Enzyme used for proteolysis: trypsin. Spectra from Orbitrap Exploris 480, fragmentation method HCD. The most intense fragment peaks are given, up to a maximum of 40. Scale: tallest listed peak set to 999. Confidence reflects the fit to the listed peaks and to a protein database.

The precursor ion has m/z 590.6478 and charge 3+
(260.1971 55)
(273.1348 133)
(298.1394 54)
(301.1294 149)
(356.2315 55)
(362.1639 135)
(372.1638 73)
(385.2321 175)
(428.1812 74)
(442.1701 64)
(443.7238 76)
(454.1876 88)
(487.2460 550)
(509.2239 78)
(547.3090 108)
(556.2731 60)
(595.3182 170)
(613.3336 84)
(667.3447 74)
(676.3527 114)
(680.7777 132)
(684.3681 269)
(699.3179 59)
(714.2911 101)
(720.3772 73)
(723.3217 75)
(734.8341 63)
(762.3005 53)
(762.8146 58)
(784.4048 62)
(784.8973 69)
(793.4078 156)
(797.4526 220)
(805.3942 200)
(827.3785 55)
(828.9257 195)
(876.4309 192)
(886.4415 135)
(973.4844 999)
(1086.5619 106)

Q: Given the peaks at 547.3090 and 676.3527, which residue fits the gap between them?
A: Gap: 129.0437 | Match: glutamate (E) | Residue mass: 129.0426

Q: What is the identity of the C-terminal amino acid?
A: Lysine (K)

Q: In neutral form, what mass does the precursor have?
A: Neutral mass = 3 × (m/z − 1.00728) = 1768.922 Da.

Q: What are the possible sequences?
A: LAEQNKIPAEESEAIK - confident

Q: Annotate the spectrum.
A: y(2) (260.1971); int(PAE) (298.1394); int(NKI) (356.2315); y(9)^2 (487.2460); y(5) (547.3090); b(5) (556.2731); b(6)-17 (667.3447); y(6) (676.3527); b(6) (684.3681); y(13)-17^2 (720.3772); y(14)-18^2 (784.4048); y(14)-17^2 (784.8973); y(14)^2 (793.4078); b(7) (797.4526); y(7) (805.3942); y(15)^2 (828.9257); y(8) (876.4309); y(9) (973.4844); y(10) (1086.5619)

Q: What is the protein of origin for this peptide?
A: oxoglutarate dehydrogenase (succinyl-transferring) (sucA, Q1CZK3), residues 507 to 522.